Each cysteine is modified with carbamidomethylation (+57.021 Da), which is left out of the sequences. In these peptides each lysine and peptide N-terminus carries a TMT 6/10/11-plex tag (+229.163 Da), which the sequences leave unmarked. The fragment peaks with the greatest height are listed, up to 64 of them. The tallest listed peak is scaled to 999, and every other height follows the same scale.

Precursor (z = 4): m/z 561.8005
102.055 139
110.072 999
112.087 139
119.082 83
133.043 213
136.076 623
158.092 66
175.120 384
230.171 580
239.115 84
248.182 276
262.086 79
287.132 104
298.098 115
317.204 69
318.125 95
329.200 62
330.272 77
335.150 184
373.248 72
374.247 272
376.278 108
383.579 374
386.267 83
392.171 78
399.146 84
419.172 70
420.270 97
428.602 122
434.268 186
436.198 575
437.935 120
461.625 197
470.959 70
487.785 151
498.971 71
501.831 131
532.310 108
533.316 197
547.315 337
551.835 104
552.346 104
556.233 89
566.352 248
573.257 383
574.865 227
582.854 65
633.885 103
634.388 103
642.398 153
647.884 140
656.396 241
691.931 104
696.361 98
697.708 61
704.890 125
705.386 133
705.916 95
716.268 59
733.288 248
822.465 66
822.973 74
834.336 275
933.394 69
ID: RYIKEYVTCHTCR
Certainty: very high, 99%
PTMs: only the fixed ones | Molecular formula: C92[13C]8H160N26[15N]2O26S2 | Monoisotopic mass: 2243.1709 Da | Precursor mass error: +0.9 ppm | Backbone bonds with an ion: 8 of 12 | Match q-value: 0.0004 | Protein: Eukaryotic translation initiation factor 2 subunit 2 (Eif2s2, Q99L45) | Location: 271-283 | Taxon: Mus musculus | Precursor neutral mass: 2243.173 Da | Order not shown by the fragments: R1-E5
Interpreted peaks: 102.055 is imm(E), 110.072 is imm(H), 112.087 is imm(R-NH3), 133.043 is imm(C(cam)), 136.076 is imm(Y), 158.092 is y1-NH3, 175.120 is y1, 230.171 is whole tag, 239.115 is internal-HT, 262.086 is internal-TC, 287.132 is y4++, 298.098 is internal-CH, 318.125 is y2-NH3, 335.150 is y2, 383.579 is b5+++, 399.146 is internal-TCH, 419.172 is y3-NH3, 436.198 is y3, 437.935 is b6+++, 470.959 is b7+++, 501.831 is b4-NH3++, 532.310 is b2-NH3, 556.233 is y4-NH3, 566.352 is b5-NH3++, 573.257 is y4, 574.865 is b5++, 647.884 is b6-NH3++, 656.396 is b6++, 716.268 is y5-NH3, 733.288 is y5, 834.336 is y6

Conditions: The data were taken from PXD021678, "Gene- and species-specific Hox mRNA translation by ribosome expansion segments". Species: Mus musculus. 4xS1m aptamer RNA affinity pulldown from cryomilled lysates, RNase A elution, reduction/alkylation, trypsin digestion, C18 desalting, TMT 6plex labelling; nano-UPLC C18 180 min gradient, Orbitrap Elite data-dependent top-15 HCD. The proteins underwent trypsin digestion. The peptide ions were fragmented by HCD; the mass spectrometer was LTQ Orbitrap Elite.